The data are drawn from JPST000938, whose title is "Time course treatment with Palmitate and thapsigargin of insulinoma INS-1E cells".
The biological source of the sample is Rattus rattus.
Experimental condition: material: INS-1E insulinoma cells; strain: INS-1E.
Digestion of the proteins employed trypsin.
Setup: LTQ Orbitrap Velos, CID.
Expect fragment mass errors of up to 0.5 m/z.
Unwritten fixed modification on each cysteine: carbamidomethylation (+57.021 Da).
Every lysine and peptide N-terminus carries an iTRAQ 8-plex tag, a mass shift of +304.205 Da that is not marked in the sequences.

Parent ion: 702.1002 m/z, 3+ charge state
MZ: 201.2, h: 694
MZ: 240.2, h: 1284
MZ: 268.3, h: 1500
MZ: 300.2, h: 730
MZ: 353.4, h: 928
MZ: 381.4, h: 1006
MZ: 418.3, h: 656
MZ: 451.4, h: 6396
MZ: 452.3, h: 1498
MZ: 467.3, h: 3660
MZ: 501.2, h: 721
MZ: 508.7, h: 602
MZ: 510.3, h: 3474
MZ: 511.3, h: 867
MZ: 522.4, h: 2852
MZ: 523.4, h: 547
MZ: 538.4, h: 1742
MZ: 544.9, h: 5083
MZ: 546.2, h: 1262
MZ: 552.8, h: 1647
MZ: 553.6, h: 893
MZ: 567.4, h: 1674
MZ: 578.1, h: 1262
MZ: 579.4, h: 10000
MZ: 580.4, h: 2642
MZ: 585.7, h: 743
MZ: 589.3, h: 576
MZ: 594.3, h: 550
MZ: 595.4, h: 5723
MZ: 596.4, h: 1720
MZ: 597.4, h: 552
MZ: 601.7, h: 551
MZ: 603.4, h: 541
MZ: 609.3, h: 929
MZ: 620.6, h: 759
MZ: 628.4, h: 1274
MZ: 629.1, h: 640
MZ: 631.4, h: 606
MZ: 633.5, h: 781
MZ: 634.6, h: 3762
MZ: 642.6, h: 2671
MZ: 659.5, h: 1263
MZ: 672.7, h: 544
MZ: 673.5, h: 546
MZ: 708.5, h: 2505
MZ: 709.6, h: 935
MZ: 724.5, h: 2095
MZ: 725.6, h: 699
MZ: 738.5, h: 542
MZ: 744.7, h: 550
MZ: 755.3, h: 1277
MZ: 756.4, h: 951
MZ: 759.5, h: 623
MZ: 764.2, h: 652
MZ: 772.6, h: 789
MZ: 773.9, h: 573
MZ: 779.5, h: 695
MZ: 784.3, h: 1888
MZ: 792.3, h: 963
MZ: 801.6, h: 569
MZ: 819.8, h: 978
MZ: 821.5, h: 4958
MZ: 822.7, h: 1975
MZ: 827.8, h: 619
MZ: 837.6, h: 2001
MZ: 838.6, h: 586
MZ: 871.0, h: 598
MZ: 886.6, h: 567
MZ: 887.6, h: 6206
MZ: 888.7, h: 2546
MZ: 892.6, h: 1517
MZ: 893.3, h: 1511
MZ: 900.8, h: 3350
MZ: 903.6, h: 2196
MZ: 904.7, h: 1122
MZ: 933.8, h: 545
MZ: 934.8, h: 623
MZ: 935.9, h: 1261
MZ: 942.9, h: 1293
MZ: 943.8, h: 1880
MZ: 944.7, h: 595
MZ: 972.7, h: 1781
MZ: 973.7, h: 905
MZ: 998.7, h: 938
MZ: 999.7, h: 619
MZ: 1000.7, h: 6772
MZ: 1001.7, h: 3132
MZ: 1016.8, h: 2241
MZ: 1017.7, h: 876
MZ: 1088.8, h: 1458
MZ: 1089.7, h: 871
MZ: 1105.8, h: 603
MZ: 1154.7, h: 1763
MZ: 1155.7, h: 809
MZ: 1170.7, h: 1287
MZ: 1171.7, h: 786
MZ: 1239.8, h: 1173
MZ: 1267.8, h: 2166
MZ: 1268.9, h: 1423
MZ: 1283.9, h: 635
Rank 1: IQLLDLP[+15.9949]GIIEGAK
Match confidence: 45%
Also possible: -
Precursor neutral mass: 2103.279 Da
Fragment annotation:
451.4 y1
522.4 y2
579.4 y3
708.5 y4
821.5 y5
934.8 y6
552.8 y8++
609.3 y9++
418.3 b1
659.5 b3
772.6 b4
887.6 b5
1000.7 b6
1170.7 b8
1283.9 b9
642.6 b9++
792.3 b12++
827.8 b13++
633.5 b9-H2O++
631.4 a3
972.7 a6
452.3 y1 isotope
523.4 y2 isotope
580.4 y3 isotope
709.6 y4 isotope
822.7 y5 isotope
888.7 b5 isotope
1001.7 b6 isotope
1171.7 b8 isotope